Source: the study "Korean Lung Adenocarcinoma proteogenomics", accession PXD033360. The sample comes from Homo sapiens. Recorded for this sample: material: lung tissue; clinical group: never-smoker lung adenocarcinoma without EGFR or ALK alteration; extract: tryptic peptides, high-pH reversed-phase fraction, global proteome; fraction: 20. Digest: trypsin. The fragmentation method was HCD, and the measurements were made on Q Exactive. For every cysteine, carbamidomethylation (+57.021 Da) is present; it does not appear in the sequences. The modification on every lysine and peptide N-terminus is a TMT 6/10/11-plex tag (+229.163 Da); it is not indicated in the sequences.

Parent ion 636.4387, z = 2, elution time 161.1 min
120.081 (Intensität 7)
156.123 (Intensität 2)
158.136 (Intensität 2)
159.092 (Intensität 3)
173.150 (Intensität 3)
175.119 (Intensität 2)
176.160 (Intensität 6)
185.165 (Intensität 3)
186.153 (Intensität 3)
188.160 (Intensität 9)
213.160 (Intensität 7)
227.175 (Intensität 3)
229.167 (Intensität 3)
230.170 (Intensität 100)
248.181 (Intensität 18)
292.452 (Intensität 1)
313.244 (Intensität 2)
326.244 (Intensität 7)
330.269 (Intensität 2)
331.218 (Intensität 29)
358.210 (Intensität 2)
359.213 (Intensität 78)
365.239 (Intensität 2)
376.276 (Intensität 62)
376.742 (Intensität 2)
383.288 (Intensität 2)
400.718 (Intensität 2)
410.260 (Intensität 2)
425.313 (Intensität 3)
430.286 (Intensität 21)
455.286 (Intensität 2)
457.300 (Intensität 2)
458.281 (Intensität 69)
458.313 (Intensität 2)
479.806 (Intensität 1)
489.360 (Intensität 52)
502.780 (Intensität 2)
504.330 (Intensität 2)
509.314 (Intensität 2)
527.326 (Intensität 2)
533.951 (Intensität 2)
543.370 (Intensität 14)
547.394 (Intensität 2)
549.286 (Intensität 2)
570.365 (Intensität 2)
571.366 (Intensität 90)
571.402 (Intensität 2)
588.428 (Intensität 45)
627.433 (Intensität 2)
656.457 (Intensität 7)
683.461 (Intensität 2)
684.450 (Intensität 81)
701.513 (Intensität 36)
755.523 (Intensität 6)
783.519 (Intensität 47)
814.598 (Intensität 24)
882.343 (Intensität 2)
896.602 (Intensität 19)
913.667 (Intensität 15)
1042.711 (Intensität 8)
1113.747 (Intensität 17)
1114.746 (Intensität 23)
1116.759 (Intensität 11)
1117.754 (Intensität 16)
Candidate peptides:
1) EVLLVLK	99%
Precursor error: -0.1 ppm | Explained intensity: 82% | Bond coverage: 6 of 6 | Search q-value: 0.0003 | Protein's organism: Homo sapiens | Observed mass: 1270.863 Da
Interpreted peaks: {"376.276": "y(1)", "489.360": "y(2)", "588.428": "y(3)", "701.513": "y(4)", "814.598": "y(5)", "913.667": "y(6)", "359.213": "b(1)", "458.281": "b(2)", "571.366": "b(3)", "684.450": "b(4)", "783.519": "b(5)", "896.602": "b(6)", "571.402": "y(3)-NH3", "331.218": "a(1)", "430.286": "a(2)", "543.370": "a(3)", "656.457": "a(4)", "755.523": "a(5)", "627.433": "prec-H2O++", "185.165": "internal VL-CO", "213.160": "internal VL", "227.175": "internal LL", "326.244": "internal VLL", "425.313": "internal VLLV", "230.170": "cleaved tag"}